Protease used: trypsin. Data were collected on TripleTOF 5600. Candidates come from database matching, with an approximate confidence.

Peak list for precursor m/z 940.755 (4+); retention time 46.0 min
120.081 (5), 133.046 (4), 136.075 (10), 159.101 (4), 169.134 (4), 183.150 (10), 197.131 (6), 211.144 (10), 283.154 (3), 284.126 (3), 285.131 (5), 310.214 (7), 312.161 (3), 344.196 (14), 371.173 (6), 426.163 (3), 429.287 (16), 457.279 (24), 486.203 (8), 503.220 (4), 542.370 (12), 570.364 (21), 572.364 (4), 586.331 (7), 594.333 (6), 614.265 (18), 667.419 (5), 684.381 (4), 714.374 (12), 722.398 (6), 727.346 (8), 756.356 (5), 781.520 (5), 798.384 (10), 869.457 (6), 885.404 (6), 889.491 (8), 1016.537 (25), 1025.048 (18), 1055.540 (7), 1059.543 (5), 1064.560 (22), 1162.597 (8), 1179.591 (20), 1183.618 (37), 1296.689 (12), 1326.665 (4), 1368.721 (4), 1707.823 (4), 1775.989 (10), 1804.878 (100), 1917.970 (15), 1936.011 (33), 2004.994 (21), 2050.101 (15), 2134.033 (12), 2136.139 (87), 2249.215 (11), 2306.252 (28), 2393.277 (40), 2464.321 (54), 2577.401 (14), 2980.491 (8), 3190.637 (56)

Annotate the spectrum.
120.081 -> Imm-F; 183.150 -> a2; 211.144 -> b2; 310.214 -> b3; 344.196 -> int. PVF; 371.173 -> int. PLC[+57.0215]; 429.287 -> a4; 457.279 -> b4; 486.203 -> int. PLC[+57.0215]D; 542.370 -> a5; 570.364 -> b5; 667.419 -> b6; 727.346 -> int. PLC[+57.0215]DQL; 1016.537 -> y9; 1025.048 -> y18^2; 1055.540 -> b9; 1183.618 -> b10; 1296.689 -> b11; 1775.989 -> y16; 1917.970 -> y17-18; 1936.011 -> y17; 2136.139 -> y19; 2249.215 -> y20; 2306.252 -> y21; 2393.277 -> y22; 2464.321 -> y23; 2577.401 -> y24; 2980.491 -> y27; 3190.637 -> y29

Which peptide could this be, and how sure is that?
LPVFLPLC[+57.0215]DQLASGISLC[+57.0215]GGTIKFRLNIATNTNR
Match confidence: secure
Other possibilities: none